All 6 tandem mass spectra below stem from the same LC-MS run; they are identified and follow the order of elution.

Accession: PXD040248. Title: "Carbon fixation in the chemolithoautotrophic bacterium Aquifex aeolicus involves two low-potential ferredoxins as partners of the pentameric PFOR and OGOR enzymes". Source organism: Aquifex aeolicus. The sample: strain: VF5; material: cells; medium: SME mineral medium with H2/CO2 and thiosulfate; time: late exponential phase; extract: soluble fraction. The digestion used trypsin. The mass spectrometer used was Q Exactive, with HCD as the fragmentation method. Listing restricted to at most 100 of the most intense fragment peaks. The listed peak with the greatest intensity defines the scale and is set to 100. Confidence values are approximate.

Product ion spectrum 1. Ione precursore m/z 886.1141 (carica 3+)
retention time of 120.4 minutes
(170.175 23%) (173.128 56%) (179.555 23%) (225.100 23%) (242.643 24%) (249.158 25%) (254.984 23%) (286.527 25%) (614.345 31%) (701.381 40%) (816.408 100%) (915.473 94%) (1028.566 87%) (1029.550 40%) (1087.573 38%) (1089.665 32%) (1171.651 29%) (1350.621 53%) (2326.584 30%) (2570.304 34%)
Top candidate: TVEEIKNSGNYDYILVDSPAGIEK via the M+2 peak
ID confidence: probable
Competing matches: none in contention
Intensity explained: 56% | Cleavages seen: 6 of 23 | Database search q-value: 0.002 | Source protein: Septum site-determining protein MinD (minD2, O67033) | Taxon: Aquifex aeolicus | Stretches of unproven order: T1-D12, Y13-I14, P19-K24
Labelled peaks: y6 at 614.35 | y7 at 701.38 | y8 at 816.41 | y9 at 915.47 | y10 at 1028.57 | b12 at 1350.62 | a2 at 173.13

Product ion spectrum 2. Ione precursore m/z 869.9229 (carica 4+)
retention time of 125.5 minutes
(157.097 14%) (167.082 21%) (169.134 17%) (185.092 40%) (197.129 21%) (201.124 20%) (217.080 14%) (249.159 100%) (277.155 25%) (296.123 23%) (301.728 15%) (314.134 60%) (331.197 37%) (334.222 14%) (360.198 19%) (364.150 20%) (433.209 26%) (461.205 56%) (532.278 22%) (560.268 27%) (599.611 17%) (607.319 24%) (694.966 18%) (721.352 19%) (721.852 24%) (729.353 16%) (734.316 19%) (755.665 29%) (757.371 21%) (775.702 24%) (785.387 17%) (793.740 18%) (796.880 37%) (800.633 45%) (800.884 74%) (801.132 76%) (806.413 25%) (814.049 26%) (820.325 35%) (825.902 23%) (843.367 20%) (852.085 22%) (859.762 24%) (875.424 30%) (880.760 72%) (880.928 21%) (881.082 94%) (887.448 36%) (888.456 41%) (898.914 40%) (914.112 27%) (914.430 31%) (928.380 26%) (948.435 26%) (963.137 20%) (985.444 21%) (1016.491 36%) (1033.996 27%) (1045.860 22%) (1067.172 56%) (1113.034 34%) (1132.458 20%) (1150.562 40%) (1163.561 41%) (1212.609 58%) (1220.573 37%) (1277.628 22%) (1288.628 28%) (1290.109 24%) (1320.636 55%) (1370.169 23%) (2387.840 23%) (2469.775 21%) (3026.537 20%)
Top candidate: IYPSEFVSLDTGTGLVHM[+15.9949]APGHGQEDYVVGQR via the M+1 peak
ID confidence: probable
Competing matches: none in contention
Intensity explained: 43% | Cleavages seen: 10 of 31 | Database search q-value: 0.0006 | Source protein: Isoleucine--tRNA ligase (ileS, O66651) | Taxon: Aquifex aeolicus | Stretches of unproven order: I1-Y2, P3-F6, V7-L9, T11-L15, H17-A19, P20-H22, G23-E25, D26-V29, G30-R32
Labelled peaks: y3 at 360.20 | y10 at 1150.56 | y13^2 at 721.35 | y16^2 at 898.91 | y16^3 at 599.61 | y17^2 at 948.44 | y22^3 at 775.70 | y23^2 at 1220.57 | y23^3 at 814.05 | y26^2 at 1370.17 | y30^3 at 1067.17 | y30^4 at 800.63 | b2 at 277.16 | b22^2 at 1163.56 | b25^2 at 1320.64 | b25^3 at 880.76 | a2 at 249.16 | int(PSE-H2O) at 296.12 | int(PSE) at 314.13 | int(SEF) at 364.15 | int(PSEF) at 461.21 | y13^2 iso1 at 721.85 | y30^4 iso1 at 800.88 | y30^4 iso2 at 801.13

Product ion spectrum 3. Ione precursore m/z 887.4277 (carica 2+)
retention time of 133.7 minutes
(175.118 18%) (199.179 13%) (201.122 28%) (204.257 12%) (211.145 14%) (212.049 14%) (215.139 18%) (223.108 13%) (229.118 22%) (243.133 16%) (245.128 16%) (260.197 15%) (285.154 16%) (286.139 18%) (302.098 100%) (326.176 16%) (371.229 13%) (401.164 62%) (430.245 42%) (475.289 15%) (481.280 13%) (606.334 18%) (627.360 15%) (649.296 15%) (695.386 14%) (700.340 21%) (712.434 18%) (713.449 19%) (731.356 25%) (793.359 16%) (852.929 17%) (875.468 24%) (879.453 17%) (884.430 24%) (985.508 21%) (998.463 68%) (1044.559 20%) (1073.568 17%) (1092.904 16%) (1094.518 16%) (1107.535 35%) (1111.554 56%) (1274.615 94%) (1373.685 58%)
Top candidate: N[+0.9840]GEVVYLNYDFINGR
ID confidence: probable
Competing matches: none in contention
Intensity explained: 54% | Cleavages seen: 8 of 14 | Source protein: Helicase HerA barrel domain-containing protein (aq_1682, O67593) | Taxon: Aquifex aeolicus | Stretches of unproven order: N1-E3, Y9-D10, F11-G14
Labelled peaks: y1 at 175.12 | y5 at 606.33 | y7 at 884.43 | y8 at 998.46 | y9 at 1111.55 | y10 at 1274.62 | y11 at 1373.69 | b3 at 302.10 | b4 at 401.16 | y9-NH3 at 1094.52 | int(EV-CO) at 201.12 | int(EV) at 229.12 | int(ING) at 285.15 | int(GEV) at 286.14 | int(VVYL) at 475.29

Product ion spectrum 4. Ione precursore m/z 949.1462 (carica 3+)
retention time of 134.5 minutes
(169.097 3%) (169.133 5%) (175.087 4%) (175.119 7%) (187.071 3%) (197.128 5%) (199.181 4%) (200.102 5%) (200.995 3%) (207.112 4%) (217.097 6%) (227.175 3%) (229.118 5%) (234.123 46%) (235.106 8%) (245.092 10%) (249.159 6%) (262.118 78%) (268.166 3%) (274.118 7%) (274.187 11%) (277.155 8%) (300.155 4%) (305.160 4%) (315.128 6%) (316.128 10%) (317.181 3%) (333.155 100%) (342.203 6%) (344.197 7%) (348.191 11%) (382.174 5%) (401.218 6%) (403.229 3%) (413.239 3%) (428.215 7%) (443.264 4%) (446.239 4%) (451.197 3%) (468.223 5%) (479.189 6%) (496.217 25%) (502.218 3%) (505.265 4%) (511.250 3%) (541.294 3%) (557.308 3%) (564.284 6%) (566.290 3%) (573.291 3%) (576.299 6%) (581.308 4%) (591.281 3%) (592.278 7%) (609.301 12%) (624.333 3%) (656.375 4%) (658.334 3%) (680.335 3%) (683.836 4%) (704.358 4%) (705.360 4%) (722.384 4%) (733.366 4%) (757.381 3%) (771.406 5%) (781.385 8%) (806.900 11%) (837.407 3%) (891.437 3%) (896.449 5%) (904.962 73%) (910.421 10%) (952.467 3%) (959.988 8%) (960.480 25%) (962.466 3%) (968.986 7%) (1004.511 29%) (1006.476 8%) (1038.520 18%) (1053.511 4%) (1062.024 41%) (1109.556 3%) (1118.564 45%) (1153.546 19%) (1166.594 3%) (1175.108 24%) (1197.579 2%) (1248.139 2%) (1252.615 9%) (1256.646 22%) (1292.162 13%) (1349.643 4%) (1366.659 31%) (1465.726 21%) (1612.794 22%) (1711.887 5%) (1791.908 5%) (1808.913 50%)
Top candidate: NFAYLLDAQPVFVNVDKETNYEVR via the M+1 peak
ID confidence: confident
Competing matches: none in contention
Intensity explained: 90% | Cleavages seen: 21 of 23 | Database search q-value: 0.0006 | Source protein: Aminotransferase (AspC family) (aspC3, O66737) | Taxon: Aquifex aeolicus | Stretches of unproven order: N1-F2, P10-V11
Labelled peaks: y1 at 175.12 | y2 at 274.19 | y3 at 403.23 | y4 at 566.29 | y5 at 680.34 | y6 at 781.39 | y7 at 910.42 | y8 at 1038.52 | y9 at 1153.55 | y10 at 1252.62 | y11 at 1366.66 | y11^2 at 683.84 | y12 at 1465.73 | y12^2 at 733.37 | y13 at 1612.79 | y13^2 at 806.90 | y15 at 1808.91 | y15^2 at 904.96 | y16^2 at 968.99 | y17^2 at 1004.51 | y18^2 at 1062.02 | y19^2 at 1118.56 | y20^2 at 1175.11 | y21^2 at 1256.65 | y22^2 at 1292.16 | b2 at 262.12 | b3 at 333.16 | b4 at 496.22 | b5 at 609.30 | b6 at 722.38 | b7 at 837.41 | y8-NH3^2 at 511.25 | y11-NH3 at 1349.64 | y15-NH3^2 at 896.45 | y16-H2O^2 at 959.99 | y16-NH3^2 at 960.48 | y18-NH3^2 at 1053.51 | y19-H2O^2 at 1109.56 | y20-NH3^2 at 1166.59 | b2-NH3 at 245.09 | b3-NH3 at 316.13 | b4-NH3 at 479.19 | b5-NH3 at 592.28 | b6-NH3 at 705.36 | a2 at 234.12 | a3 at 305.16 | a4 at 468.22 | a5 at 581.31 | int(PV-CO) at 169.13 | int(DA) at 187.07 | int(PV) at 197.13 | int(LL-CO) at 199.18 | int(AQ) at 200.10 | int(AY-CO) at 207.11 | int(LL) at 227.18 | int(LD) at 229.12 | int(AY) at 235.11 | int(YL-CO) at 249.16 | int(YL) at 277.16 | int(LDA) at 300.16 | int(DAQ) at 315.13 | int(LLD) at 342.20 | int(PVF) at 344.20 | int(AYL) at 348.19 | int(FAY) at 382.17 | int(LLDA) at 413.24 | int(LDAQ) at 428.22 | int(PVFV) at 443.26 | int(YLLD) at 505.27 | int(PVFVN) at 557.31 | int(PVFVNV) at 656.38

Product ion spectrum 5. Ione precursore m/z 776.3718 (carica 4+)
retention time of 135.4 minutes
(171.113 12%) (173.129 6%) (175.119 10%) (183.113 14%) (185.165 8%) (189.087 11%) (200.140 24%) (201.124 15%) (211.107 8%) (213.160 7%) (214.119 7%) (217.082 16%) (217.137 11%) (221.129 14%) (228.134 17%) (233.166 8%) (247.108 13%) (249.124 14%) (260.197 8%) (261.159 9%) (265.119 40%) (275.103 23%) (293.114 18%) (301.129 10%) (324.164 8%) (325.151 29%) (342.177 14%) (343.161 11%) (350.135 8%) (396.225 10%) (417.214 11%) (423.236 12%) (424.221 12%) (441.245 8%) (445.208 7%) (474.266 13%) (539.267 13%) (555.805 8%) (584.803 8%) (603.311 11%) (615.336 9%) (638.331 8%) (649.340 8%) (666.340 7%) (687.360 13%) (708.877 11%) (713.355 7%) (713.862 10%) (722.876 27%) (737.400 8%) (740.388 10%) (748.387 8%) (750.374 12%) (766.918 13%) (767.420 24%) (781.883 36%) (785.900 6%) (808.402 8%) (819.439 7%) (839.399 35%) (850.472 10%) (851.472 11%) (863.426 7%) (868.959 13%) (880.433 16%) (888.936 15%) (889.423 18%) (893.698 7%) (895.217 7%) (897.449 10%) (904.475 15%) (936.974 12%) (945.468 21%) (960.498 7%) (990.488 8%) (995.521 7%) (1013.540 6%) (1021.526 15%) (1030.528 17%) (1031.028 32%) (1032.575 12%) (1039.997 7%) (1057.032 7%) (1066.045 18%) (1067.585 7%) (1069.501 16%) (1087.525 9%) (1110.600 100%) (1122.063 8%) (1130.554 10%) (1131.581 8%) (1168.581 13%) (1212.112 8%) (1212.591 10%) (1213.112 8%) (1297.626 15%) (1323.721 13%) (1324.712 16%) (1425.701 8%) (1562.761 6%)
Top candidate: EYGLSEYEAGILVN[+0.9840]HKEVGDFFEEAVR via the M+1 peak
ID confidence: probable
Competing matches: none in contention
Intensity explained: 38% | Cleavages seen: 20 of 26 | Source protein: Aspartyl/glutamyl-tRNA(Asn/Gln) amidotransferase subunit B (gatB, O66766) | Taxon: Aquifex aeolicus | Stretches of unproven order: E1-Y2, S5-E6, G10-I11, G19-D20, E24-V26
Labelled peaks: y1 at 175.12 | y4 at 474.27 | y5 at 603.31 | y6 at 750.37 | y7 at 897.45 | y9 at 1069.50 | y10 at 1168.58 | y11 at 1297.63 | y12 at 1425.70 | y12^2 at 713.36 | y13 at 1562.76 | y13^2 at 781.88 | y14^2 at 839.40 | y15^2 at 888.94 | y16^2 at 945.47 | y18^2 at 1030.53 | y18^3 at 687.36 | y19^2 at 1066.05 | y20^2 at 1130.55 | y21^2 at 1212.11 | y21^3 at 808.40 | y23^3 at 880.43 | b2 at 293.11 | b3 at 350.14 | y16-NH3^2 at 936.97 | y18-H2O^2 at 1021.53 | y19-H2O^2 at 1057.03 | y20-NH3^2 at 1122.06 | b2-H2O at 275.10 | b4-H2O at 445.21 | a2 at 265.12 | y12^2 iso1 at 713.86 | y18^2 iso1 at 1031.03

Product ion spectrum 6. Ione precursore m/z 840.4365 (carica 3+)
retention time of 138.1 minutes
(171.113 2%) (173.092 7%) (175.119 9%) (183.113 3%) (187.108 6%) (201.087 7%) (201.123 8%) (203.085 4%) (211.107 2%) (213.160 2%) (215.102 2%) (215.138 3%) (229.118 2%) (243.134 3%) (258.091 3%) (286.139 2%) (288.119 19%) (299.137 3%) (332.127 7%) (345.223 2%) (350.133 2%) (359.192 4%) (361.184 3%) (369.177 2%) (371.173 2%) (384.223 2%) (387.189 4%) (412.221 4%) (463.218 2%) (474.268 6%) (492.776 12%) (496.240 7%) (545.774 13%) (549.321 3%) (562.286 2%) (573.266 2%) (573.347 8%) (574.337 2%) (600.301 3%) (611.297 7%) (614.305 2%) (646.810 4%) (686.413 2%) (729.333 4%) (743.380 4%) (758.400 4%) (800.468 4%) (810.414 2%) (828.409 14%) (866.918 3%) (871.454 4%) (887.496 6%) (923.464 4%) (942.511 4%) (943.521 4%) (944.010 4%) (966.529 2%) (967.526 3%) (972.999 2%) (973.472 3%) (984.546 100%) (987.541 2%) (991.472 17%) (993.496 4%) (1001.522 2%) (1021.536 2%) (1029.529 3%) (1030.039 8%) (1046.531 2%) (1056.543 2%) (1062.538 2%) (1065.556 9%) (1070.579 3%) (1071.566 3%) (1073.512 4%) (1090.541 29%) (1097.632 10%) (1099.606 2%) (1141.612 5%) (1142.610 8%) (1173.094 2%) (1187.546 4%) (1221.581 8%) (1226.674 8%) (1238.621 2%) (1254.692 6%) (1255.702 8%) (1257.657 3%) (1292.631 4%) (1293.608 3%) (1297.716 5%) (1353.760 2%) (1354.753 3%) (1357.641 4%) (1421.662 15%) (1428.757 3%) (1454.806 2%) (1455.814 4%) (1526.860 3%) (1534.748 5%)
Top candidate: KGEN[+0.9840]GLEVYVMAELPSNIVLADR via the M+1 peak
ID confidence: probable
Competing matches: none in contention
Intensity explained: 64% | Cleavages seen: 16 of 22 | Source protein: Phosphoenolpyruvate synthase (ppsA, O67899) | Taxon: Aquifex aeolicus | Stretches of unproven order: K1-L6, A21-D22
Labelled peaks: y1 at 175.12 | y3 at 361.18 | y4 at 474.27 | y6 at 686.41 | y7 at 800.47 | y8 at 887.50 | y9 at 984.55 | y9^2 at 492.78 | y10 at 1097.63 | y10^2 at 549.32 | y11 at 1226.67 | y12 at 1297.72 | y13 at 1428.76 | b6 at 600.30 | b7 at 729.33 | b8 at 828.41 | b9 at 991.47 | b9^2 at 496.24 | b10 at 1090.54 | b10^2 at 545.77 | b11 at 1221.58 | b11^2 at 611.30 | b12 at 1292.63 | b12^2 at 646.81 | b13 at 1421.66 | b14 at 1534.75 | b18^2 at 973.47 | y9-H2O at 966.53 | y9-NH3 at 967.53 | b10-NH3 at 1073.51 | int(GL) at 171.11 | int(AE-CO) at 173.09 | int(AE) at 201.09 | int(EV-CO) at 201.12 | int(MA) at 203.09 | int(EV-H2O) at 211.11 | int(IV) at 213.16 | int(LE-CO) at 215.14 | int(EV) at 229.12 | int(LE) at 243.13 | int(N[+0.9840]GL) at 286.14 | int(PSN) at 299.14 | int(MAE) at 332.13 | int(LPSN) at 412.22